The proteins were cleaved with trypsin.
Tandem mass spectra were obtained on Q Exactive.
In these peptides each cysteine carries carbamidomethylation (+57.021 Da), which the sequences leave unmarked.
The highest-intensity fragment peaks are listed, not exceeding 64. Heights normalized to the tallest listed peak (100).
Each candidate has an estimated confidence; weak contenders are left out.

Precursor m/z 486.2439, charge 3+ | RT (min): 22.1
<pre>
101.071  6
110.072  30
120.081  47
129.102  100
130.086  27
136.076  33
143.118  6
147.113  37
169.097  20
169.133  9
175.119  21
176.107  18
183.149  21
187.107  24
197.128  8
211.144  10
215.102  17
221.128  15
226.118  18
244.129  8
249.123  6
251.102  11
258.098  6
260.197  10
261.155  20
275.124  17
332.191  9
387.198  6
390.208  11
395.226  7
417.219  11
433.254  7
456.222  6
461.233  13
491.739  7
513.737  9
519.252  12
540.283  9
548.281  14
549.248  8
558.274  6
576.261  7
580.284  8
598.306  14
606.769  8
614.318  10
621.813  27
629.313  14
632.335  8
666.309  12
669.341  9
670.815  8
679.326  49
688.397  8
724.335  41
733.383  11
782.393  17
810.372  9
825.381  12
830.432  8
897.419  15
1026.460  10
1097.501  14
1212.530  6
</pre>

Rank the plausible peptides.
VDYLRPHDEANK
Assignment confidence: confident

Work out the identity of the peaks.
m/z 110.072: imm H
m/z 129.102: y1-H2O
m/z 130.086: y1-NH3
m/z 136.076: imm Y
m/z 147.113: y1
m/z 187.107: a2
m/z 215.102: b2
m/z 244.129: y2-NH3
m/z 261.155: y2
m/z 332.191: y3
m/z 433.254: internal-YLR
m/z 461.233: y4
m/z 540.283: y9++
m/z 548.281: internal-DYLR
m/z 576.261: y5
m/z 621.813: y10++
m/z 670.815: y11-NH3++
m/z 679.326: y11++
m/z 810.372: y7
Probably co-isolated: HHPSVAPTLEGGTR/3 at m/z 486.92, with y1 175.119, b2 275.124, y4 390.208, y5 519.252, b5 558.274, b6 629.313, y6 632.335, y7 733.383, y8 830.432